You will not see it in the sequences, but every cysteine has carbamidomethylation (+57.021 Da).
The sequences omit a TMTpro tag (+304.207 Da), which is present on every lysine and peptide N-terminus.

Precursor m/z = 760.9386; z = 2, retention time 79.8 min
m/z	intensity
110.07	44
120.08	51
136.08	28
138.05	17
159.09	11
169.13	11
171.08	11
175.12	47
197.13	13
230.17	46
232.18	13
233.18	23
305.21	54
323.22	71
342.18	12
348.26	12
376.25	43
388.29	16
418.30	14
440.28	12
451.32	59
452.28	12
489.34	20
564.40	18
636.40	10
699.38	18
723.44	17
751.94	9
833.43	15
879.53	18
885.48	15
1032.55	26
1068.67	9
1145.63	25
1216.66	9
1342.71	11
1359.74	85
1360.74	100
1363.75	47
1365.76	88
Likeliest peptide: AIFSVGPVSPSR
Posterior probability: 99%
Elemental formula: C63[13C]7H114N16[15N]2O19
Calculated monoisotopic mass: 1519.8683 Da
Mass error: -3.7 ppm
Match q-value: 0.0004
Neutral mass: 1519.863 Da
Peak annotations: y1 175.12 | y7 699.38 | y9 885.48 | y10 1032.55 | y11 1145.63 | b1 376.25 | b2 489.34 | b3 636.40 | b4 723.44 | b6 879.53 | y3-NH3 342.18 | a1 348.26 | parent-H2O^2+ 751.94 | immonium F 120.08 | whole tag 305.21

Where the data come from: The biological material was derived from Homo sapiens. Proteins were proteolysed with trypsin. Fragmentation by HCD; spectra measured on Orbitrap Exploris 480.